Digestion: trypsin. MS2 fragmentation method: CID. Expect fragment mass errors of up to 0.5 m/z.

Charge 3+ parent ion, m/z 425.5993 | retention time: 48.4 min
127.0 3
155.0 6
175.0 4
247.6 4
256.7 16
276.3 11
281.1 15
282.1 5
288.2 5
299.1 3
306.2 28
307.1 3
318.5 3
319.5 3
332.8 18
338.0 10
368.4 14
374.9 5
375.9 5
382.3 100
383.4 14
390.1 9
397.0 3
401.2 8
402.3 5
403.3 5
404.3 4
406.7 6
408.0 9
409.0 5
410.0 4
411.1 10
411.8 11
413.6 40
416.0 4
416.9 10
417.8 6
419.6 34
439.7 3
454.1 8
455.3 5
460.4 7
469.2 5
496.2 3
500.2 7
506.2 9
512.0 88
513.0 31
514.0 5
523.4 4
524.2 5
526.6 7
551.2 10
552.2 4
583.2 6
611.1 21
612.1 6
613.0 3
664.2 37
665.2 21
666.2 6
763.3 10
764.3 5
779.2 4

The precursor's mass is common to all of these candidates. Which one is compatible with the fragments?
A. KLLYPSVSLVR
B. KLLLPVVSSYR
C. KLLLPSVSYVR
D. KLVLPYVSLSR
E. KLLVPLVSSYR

Selected: E, KLLVPLVSSYR. Matches among the b and y ions: 4 for A, 14 for B, 7 for C, 7 for D and 16 for E.

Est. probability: 0.99
Ions assigned: 175.0 is y1+; 338.0 is y2+; 512.0 is y4+; 256.7 is y4++; 611.1 is y5+; 306.2 is y5++; 411.1 is y7++; 454.1 is b4+; 551.2 is b5+; 276.3 is b5++; 664.2 is b6+; 332.8 is b6++; 763.3 is b7+; 382.3 is b7++; 469.2 is b9++; 408.0 is y3-NH3+; 419.6 is p-H2O+++; 513.0 is y4+ isotope; 552.2 is b5+ isotope; 612.1 is y5+ isotope; 665.2 is b6+ isotope; 764.3 is b7+ isotope